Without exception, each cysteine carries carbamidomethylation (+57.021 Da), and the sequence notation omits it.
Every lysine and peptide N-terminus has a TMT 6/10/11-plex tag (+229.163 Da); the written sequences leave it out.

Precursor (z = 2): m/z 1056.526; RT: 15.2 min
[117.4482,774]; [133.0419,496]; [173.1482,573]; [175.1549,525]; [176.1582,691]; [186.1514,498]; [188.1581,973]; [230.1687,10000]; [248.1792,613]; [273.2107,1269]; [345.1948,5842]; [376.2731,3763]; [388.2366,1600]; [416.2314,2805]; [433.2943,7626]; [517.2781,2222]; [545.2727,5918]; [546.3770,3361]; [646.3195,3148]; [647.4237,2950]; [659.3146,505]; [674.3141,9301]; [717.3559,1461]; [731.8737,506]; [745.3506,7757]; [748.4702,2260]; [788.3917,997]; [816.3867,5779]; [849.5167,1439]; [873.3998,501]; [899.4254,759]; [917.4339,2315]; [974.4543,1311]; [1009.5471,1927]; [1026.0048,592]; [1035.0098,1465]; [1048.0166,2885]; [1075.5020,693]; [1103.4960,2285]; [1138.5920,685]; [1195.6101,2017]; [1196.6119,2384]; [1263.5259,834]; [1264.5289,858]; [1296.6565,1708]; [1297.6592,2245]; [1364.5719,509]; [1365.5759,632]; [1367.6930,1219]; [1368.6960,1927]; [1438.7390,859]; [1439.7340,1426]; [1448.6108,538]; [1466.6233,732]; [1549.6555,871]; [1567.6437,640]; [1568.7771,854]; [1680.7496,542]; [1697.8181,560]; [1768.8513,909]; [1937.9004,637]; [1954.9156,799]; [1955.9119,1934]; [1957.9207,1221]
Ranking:
1) DAEEAATGECTTTLGK (99%)
Calculated monoisotopic mass: 2111.0458 Da
Share of listed intensity explained: 85%
Backbone bonds with an ion: 15 of 15
Order not shown by the fragments: none
Assignments:
m/z 230.1687: intact tag
m/z 674.3141: b4
m/z 745.3506: b5
m/z 433.2943: y2
m/z 545.2727: b3
m/z 345.1948: b1
m/z 816.3867: b6
m/z 376.2731: y1
m/z 546.3770: y3
m/z 646.3195: a4
m/z 647.4237: y4
m/z 1048.0166: prec-NH3 2+
m/z 416.2314: b2
m/z 1196.6119: y9 M+1
m/z 917.4339: b7
m/z 1103.4960: b9
m/z 748.4702: y5
m/z 1297.6592: y10 M+1
m/z 517.2781: a3
m/z 1195.6101: y9
m/z 1009.5471: y7
m/z 1368.6960: y11 M+1
m/z 1296.6565: y10
m/z 388.2366: a2
m/z 717.3559: a5
m/z 849.5167: y6
m/z 1439.7340: y12 M+1
m/z 974.4543: b8
m/z 1367.6930: y11
m/z 788.3917: a6
m/z 1438.7390: y12
m/z 1264.5289: b10 M+1
m/z 1263.5259: b10
m/z 899.4254: b7-H2O
m/z 1075.5020: a9
m/z 1138.5920: y8
m/z 1365.5759: b11 M+1
m/z 1364.5719: b11
m/z 133.0419: imm. C(cam)

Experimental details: The proteins had been digested by trypsin. The experiment used HCD for fragmentation.